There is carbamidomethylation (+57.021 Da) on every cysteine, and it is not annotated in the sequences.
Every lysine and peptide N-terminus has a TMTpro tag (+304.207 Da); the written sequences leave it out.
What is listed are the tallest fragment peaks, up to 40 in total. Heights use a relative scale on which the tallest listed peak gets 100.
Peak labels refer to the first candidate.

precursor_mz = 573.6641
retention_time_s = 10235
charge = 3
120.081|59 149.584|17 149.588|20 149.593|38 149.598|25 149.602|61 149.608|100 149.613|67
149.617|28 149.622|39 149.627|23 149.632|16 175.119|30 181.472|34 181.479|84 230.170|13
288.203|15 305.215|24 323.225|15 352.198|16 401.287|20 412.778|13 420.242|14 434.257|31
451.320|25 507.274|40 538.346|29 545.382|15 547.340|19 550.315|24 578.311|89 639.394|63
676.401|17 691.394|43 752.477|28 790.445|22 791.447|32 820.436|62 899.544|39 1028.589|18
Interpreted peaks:
* 120.081 = F immonium
* 175.119 = y1
* 288.203 = y2
* 305.215 = tag ion
* 352.198 = int. LTH
* 401.287 = y3
* 420.242 = b1
* 507.274 = b2
* 538.346 = y4
* 550.315 = a3
* 578.311 = b3
* 639.394 = y5
* 691.394 = b4
* 752.477 = y6
* 820.436 = b5
* 899.544 = y7
* 1028.589 = y8
Best candidate: DSALEFLTHLIR
Posterior probability: 99%
Other possibilities: none found
Mods: only the fixed ones
Molecular formula: C72[13C]7H128N18[15N]2O22
Theoretical neutral mass: 1717.9688 Da
Share of listed intensity explained: 45%
Bonds covered: 11 of 11
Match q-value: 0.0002
Organism: Mus musculus
Neutral mass: 1717.970 Da
Residues whose order the peaks leave open: none

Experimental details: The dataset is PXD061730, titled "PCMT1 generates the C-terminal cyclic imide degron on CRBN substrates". Species in the dataset: Homo sapiens and Mus musculus. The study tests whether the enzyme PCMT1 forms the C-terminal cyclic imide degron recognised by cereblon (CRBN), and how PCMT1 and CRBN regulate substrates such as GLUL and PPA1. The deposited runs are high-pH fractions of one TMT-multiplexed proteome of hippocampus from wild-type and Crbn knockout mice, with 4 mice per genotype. The sample: run type: fraction series; material: hippocampus; tmt channels: wild type and Crbn knockout mice (4 each); fraction: 10. Proteolytic enzyme: trypsin. Spectra from Orbitrap Eclipse, fragmentation method HCD.